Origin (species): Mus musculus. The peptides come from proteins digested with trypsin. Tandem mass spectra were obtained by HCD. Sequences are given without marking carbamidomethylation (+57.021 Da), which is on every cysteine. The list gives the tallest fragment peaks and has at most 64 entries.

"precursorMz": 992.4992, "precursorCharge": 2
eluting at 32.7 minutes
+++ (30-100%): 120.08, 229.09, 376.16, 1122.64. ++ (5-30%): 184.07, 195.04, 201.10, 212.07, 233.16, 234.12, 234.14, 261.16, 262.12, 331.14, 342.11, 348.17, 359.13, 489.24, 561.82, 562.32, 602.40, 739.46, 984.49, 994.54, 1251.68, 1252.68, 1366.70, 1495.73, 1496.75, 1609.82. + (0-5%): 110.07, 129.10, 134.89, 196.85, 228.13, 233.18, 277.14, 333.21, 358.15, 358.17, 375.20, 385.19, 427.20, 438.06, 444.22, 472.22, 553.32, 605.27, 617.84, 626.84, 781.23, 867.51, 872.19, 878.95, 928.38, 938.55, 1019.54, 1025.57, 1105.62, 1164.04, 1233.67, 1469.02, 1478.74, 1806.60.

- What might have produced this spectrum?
  NNFLEDEPSAQHRLVSK
Match confidence: very high

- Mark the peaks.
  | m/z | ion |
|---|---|
| 234.14 | y2 +SK |
| 333.21 | y3 +V |
| 602.40 | y5 +RL |
| 739.46 | y6 +H |
| 867.51 | y7 +Q |
| 938.55 | y8 +A |
| 1025.57 | y9 +S |
| 1122.64 | y10 +P |
| 561.82 | y10++ |
| 1251.68 | y11 +E |
| 1366.70 | y12 +D |
| 1495.73 | y13 +E |
| 229.09 | b2 +NN |
| 376.16 | b3 +F |
| 489.24 | b4 +L |
| 129.10 | y1-H2O |
| 1105.62 | y10-NH3 |
| 1233.67 | y11-H2O |
| 212.07 | b2-NH3 |
| 358.15 | b3-H2O |
| 359.13 | b3-NH3 |
| 472.22 | b4-NH3 |
| 201.10 | a2 |
| 348.17 | a3 |
| 233.16 | int(FL-CO) |
| 234.12 | int(NF-CO) |
| 261.16 | int(FL) |
| 262.12 | int(NF) |
| 375.20 | int(NFL) |
| 110.07 | immonium H |
| 120.08 | immonium F |
| 562.32 | y10++ M+1 |
| 1252.68 | y11 M+1 |

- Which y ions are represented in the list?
  y2, y3, y5, y6, y7, y8, y9, y10, y11, y12 and y13.